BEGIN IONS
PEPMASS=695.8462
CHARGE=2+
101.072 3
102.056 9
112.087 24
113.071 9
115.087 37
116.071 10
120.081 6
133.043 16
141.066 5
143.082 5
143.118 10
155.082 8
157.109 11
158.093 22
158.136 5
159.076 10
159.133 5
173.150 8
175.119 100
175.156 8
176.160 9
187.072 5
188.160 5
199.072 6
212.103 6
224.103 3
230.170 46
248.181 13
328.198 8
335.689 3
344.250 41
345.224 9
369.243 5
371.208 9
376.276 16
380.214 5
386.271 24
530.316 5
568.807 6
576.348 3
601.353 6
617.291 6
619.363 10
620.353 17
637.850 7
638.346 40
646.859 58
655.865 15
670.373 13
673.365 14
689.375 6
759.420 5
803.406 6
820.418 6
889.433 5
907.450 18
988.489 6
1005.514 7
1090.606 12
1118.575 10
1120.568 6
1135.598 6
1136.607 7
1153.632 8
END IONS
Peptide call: (tmt)-RSMS(ph)FQGIR
Reliability: 0.95
Runners-up: none close
Modifications: a TMT 6/10/11-plex tag on the N-terminus and phosphorylation on S4 | Theoretical neutral mass: 1389.6791 Da | Precursor mass error: -0.9 ppm | Intensity explained: 47% | Backbone bonds with an ion: 4 of 8 | Protein's organism: Homo sapiens | Order not fixed by the main ion series: S2-S4, F5-Q6, G7-I8
Annotation:
ion	m/z
y(1)	175.119
y(3)	345.224
y(5)	620.353
b(1)	386.271
y(1)-H2O	157.109
y(1)-NH3	158.093
y(3)-NH3	328.198
y(6)-H3PO4	689.375
y(8)-H3PO4	907.450
b(4)-H3PO4	673.365
b(5)-H3PO4	820.418
b(7)-H3PO4	1005.514
b(8)-H3PO4	1118.575
a(3)	576.348
parent-H3PO4++	646.859
imm. Q	101.072
imm. R-NH3	112.087
imm. F	120.081
intact tag	230.170

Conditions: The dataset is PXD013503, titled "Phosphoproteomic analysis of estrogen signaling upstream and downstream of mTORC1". The sample comes from Homo sapiens. Conditions of this sample: strain: MCF-7; material: cells; mixed conditions: estrogen; estrogen plus rapamycin. MS used: Q Exactive.